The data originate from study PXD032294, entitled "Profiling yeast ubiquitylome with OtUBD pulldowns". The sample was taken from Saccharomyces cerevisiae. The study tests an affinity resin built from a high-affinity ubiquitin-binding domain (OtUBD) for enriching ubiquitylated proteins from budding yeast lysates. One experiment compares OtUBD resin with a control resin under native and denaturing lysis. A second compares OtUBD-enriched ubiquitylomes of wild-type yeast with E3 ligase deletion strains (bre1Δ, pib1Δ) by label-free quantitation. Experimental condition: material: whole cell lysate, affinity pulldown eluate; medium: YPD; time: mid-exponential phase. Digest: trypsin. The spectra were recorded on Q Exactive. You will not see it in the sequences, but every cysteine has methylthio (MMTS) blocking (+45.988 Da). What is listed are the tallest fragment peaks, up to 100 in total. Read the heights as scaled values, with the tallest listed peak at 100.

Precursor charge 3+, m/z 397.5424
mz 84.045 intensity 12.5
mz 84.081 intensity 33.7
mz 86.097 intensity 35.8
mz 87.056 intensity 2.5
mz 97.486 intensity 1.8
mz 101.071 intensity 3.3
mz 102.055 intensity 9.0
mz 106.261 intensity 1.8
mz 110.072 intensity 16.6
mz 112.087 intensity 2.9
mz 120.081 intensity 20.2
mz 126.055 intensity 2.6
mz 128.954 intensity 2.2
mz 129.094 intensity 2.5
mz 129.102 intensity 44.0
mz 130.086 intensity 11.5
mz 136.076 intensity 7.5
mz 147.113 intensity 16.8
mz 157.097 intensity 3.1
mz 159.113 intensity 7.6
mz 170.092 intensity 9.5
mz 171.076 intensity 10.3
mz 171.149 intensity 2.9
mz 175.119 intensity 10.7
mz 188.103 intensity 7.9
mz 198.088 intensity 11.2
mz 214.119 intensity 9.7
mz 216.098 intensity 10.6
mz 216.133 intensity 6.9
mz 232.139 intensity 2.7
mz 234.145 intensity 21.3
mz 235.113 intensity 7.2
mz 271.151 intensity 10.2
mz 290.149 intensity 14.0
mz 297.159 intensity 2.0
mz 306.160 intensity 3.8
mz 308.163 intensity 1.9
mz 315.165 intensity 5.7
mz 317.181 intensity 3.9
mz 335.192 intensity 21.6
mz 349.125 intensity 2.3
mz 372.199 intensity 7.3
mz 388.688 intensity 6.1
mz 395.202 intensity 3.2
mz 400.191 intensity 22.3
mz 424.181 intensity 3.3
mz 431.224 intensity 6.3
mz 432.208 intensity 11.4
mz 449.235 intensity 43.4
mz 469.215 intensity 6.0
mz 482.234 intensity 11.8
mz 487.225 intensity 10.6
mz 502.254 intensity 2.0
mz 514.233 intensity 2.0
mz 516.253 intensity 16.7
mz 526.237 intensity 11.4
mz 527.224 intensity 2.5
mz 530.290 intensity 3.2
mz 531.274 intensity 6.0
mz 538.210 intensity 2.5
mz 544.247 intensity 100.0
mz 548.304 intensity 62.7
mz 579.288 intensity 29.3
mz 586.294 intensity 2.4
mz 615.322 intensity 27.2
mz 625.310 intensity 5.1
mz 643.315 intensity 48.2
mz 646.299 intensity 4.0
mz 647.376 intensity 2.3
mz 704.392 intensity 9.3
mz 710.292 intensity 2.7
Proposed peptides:
  RNESGVVNTSK (99%)
Modifications: none
Calculated mass: 1189.6051 Da
Intensity explained: 74%
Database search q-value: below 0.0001
Neutral mass: 1189.605 Da
Fragment matches: 147.113: y1, 234.145: y2, 335.192: y3, 449.235: y4, 548.304: y5, 647.376: y6, 704.392: y7, 271.151: b2, 400.191: b3, 487.225: b4, 544.247: b5, 643.315: b6, 129.102: y1-H2O, 130.086: y1-NH3, 216.133: y2-H2O, 317.181: y3-H2O, 431.224: y4-H2O, 432.208: y4-NH3, 530.290: y5-H2O, 531.274: y5-NH3, 469.215: b4-H2O, 235.113: b4-H2O++, 526.237: b5-H2O, 527.224: b5-NH3, 625.310: b6-H2O, 372.199: a3, 516.253: a5, 615.322: a6, 157.097: internal GV, 188.103: internal NT-CO, 198.088: internal NT-H2O, 214.119: internal VN, 216.098: internal NT, 315.165: internal VNT, 84.045: imm. E-H2O, 84.081: imm. K-NH3, 87.056: imm. N, 102.055: imm. E, 112.087: imm. R-NH3